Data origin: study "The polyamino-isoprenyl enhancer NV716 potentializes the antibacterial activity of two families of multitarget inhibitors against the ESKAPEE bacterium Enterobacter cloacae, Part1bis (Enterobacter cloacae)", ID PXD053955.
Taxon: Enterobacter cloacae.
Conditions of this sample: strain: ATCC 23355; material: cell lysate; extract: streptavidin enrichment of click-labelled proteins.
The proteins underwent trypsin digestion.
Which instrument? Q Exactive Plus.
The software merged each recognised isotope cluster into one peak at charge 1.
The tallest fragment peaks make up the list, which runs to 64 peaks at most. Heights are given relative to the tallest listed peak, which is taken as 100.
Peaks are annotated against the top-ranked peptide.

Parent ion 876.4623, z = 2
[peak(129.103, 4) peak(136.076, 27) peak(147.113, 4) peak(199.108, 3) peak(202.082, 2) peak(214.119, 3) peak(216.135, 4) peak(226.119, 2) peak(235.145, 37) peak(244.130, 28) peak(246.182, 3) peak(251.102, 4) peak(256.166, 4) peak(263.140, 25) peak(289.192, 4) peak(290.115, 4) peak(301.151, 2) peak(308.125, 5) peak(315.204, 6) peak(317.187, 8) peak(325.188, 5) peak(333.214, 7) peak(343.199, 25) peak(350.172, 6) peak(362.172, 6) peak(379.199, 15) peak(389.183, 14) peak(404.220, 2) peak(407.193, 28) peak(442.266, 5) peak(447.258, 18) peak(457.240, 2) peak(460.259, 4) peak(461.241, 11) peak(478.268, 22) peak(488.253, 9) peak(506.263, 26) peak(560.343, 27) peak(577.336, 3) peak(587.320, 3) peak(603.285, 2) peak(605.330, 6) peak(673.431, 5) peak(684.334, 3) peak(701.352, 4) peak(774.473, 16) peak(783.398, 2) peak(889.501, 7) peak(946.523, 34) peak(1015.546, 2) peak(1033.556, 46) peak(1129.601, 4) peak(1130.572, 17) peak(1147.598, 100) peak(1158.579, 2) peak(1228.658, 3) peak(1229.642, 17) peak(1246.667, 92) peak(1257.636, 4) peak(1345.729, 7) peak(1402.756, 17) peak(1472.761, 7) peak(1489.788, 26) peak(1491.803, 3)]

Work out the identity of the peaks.
147.113 is y1+; 246.182 is y2+; 333.214 is y3+; 447.258 is y4+; 560.343 is y5+; 673.431 is y6+; 774.473 is y7+; 889.501 is y8+; 946.523 is y9+; 1033.556 is y10+; 1147.598 is y11+; 1246.667 is y12+; 1345.729 is y13+; 1402.756 is y14+; 1489.788 is y15+; 263.140 is b2+; 350.172 is b3+; 407.193 is b4+; 506.263 is b5+; 605.330 is b6+; 129.103 is y1-H2O+; 315.204 is y3-H2O+; 1015.546 is y10-H2O+; 1130.572 is y11-NH3+; 1228.658 is y12-H2O+; 1229.642 is y12-NH3+; 1472.761 is y15-NH3+; 389.183 is b4-H2O+; 488.253 is b5-H2O+; 587.320 is b6-H2O+; 235.145 is a2+; 379.199 is a4+; 478.268 is a5+; 577.336 is a6+; 202.082 is internal NS; 214.119 is internal VN; 226.119 is internal SGV-H2O; 244.130 is internal SGV; 251.102 is internal YS; 256.166 is internal GVV; 290.115 is internal YSG-H2O; 301.151 is internal VNS; 308.125 is internal YSG; 343.199 is internal SGVV; 442.266 is internal TILN; 136.076 is immonium Y

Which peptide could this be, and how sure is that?
1) VYSGVVNSGDTILNSVK (confidence 0.99)

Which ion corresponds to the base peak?
The signal at m/z 1147.598 corresponds to y11+, namely the last 11 residues (NSGDTILNSVK), charge 1+.

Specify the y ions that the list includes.
y1, y2, y3, y4, y5, y6, y7, y8, y9, y10, y11, y12, y13, y14 and y15.